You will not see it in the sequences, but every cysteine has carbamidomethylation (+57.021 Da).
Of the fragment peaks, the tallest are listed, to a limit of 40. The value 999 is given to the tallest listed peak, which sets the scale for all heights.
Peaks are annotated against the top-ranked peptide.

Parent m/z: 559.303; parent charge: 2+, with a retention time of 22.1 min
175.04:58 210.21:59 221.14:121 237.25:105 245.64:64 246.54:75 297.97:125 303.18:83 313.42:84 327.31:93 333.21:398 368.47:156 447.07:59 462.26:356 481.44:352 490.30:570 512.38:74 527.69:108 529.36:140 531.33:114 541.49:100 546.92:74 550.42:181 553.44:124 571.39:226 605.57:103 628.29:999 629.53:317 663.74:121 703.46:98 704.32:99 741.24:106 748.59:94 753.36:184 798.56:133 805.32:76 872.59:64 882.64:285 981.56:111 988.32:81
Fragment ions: 175.04 y1 +R; 571.39 y5; 628.29 y6 +G; 741.24 y7 +I; 798.56 y8 +G; 481.44 y9²⁺ +Y; 490.30 b5; 872.59 b9; 327.31 y3-H2O; 529.36 b6-H2O; 550.42 precursor-H2O²⁺
Match: VGYGIGPEVAR [99%]
Modifications: none | Elemental formula: C50H80N14O15 | Bond coverage: 7 of 10 | Order not shown by the fragments: V1-G2, P7-V9

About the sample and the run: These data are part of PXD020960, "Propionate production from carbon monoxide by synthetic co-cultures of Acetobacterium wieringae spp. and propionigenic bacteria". Species in the dataset: Acetobacterium wieringae and Anaerotignum neopropionicum DSM 3847. The sample: strain: Acetobacterium wieringae strain JM + Anaerotignum neopropionicum DSM 3847; material: cell pellet; treatment: carbon monoxide with 20 mM acetate; medium: basal medium with 1 mM formate, 0.1 g/L yeast extract, 20 mM acetate, CO/N2/CO2 (50:30:20) headspace; time: day 4; extract: SDS lysate, in-gel trypsin digest; fraction: gel slice 1. Protease: trypsin. The mass spectrometer used was LTQ Orbitrap, with CID as the fragmentation method. MS2 resolution: low (0.5 m/z tolerance).